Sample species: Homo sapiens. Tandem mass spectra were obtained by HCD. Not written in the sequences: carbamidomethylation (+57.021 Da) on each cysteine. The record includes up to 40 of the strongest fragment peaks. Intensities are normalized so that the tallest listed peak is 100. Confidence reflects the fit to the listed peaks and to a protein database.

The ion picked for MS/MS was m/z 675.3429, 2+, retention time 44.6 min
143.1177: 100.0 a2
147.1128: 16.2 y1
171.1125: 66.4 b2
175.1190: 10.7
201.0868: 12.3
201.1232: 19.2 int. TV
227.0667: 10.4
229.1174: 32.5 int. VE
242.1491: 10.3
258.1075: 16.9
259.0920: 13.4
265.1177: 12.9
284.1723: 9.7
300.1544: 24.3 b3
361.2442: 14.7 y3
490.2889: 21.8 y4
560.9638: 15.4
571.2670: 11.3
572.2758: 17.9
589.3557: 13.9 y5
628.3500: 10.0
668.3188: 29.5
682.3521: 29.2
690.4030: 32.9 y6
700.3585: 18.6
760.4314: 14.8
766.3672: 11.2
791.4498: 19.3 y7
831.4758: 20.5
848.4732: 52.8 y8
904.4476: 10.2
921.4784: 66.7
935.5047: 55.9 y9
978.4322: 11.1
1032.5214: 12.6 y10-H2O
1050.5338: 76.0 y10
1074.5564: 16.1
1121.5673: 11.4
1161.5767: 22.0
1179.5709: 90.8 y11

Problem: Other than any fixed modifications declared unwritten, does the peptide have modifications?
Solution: The answer is no.

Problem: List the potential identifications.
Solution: AVEDSGTTVETIK
Conf.: 99%

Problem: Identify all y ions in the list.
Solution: y1, y3, y4, y5, y6, y7, y8, y9, y10 and y11.

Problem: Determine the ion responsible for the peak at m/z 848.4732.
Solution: The ion at m/z 848.4732 is y8, corresponding to the last 8 residues (GTTVETIK), charge 1+.

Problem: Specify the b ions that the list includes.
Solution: b2 and b3.